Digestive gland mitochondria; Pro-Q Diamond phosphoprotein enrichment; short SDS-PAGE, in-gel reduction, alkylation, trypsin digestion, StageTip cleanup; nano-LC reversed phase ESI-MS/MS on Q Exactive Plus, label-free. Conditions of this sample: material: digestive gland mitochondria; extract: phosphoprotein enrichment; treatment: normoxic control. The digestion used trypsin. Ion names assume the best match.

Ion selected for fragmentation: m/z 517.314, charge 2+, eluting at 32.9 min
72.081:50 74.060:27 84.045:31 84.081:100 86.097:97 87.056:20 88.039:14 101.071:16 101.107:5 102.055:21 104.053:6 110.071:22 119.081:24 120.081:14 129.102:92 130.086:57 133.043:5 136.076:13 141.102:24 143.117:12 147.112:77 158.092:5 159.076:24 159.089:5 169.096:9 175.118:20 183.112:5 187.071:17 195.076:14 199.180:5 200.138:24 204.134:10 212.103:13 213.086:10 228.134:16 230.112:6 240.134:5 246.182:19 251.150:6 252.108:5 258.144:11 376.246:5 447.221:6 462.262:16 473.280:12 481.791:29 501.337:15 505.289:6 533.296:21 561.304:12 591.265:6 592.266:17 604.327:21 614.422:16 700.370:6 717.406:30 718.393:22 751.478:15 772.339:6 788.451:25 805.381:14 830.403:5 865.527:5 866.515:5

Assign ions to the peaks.
* 147.112 = y(1)
* 246.182 = y(2)
* 501.337 = y(5)
* 614.422 = y(6)
* 751.478 = y(7)
* 376.246 = y(7)(2+)
* 865.527 = y(8)
* 481.791 = y(9)(2+)
* 169.096 = b(2)
* 604.327 = b(6)
* 717.406 = b(7)
* 788.451 = b(8)
* 129.102 = y(1)-H2O
* 130.086 = y(1)-NH3
* 473.280 = y(9)-NH3(2+)
* 258.144 = b(5)-H2O(2+)
* 700.370 = b(7)-NH3
* 141.102 = a(2)
* 212.103 = internal PN
* 251.150 = internal HL
* 252.108 = internal NH
* 72.081 = imm. V
* 84.081 = imm. K-NH3
* 86.097 = imm. L/I
* 87.056 = imm. N
* 101.107 = imm. K
* 110.071 = imm. H

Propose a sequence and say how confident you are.
1. APNHLALAVK: highly likely, 90%

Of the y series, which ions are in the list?
y1, y2, y5, y6, y7, y8 and y9.

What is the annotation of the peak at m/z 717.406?
What appears at m/z 717.406 is b(7), namely the first 7 residues (APNHLAL), charge 1+.